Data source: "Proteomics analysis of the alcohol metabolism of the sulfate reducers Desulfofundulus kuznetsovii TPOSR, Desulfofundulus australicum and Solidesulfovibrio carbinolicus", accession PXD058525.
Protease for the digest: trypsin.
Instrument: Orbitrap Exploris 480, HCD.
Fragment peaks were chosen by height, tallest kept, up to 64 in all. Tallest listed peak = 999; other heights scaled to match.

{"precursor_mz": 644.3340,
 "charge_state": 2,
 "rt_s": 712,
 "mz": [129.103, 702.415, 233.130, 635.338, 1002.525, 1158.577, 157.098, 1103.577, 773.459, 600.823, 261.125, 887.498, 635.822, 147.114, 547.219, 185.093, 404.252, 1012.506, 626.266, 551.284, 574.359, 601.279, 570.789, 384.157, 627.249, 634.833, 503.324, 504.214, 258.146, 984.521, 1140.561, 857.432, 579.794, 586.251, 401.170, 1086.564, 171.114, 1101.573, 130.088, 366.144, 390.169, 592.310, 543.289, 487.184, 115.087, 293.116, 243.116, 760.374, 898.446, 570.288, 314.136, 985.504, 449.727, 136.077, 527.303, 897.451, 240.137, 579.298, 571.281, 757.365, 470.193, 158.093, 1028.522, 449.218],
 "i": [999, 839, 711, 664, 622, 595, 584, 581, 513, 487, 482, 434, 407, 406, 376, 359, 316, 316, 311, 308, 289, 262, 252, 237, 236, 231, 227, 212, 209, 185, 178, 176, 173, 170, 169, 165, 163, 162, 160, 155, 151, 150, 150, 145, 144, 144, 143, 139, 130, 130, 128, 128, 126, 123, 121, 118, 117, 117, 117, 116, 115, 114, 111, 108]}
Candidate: SPTDNAGAAVGTVK (confident)
PTMs: none
Calculated mass: 1286.6466 Da
Error: +5.3 ppm
Bonds covered: 10 of 13
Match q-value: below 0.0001
Source protein: Cytochrome bo(3) ubiquinol oxidase subunit 4 (cyoD, A0A4P6HI75)
Residues: 4-17
Observed mass: 1286.653 Da
Residues whose order the peaks leave open: G7-A8, G11-V13
Fragment annotation:
  147.114 y1
  404.252 y4
  503.324 y5
  574.359 y6
  702.415 y8
  773.459 y9
  887.498 y10
  1002.525 y11
  1103.577 y12
  600.823 y13^2
  185.093 b2
  401.170 b4
  586.251 b6
  129.103 y1-H2O
  130.088 y1-NH3
  984.521 y11-H2O
  985.504 y11-NH3
  1086.564 y12-NH3
  543.289 y12-H2O^2
  592.310 y13-NH3^2
  157.098 a2
  258.146 a3
  635.338 p-H2O^2
  635.822 p-NH3^2
  171.114 internal-AV
  314.136 internal-PTD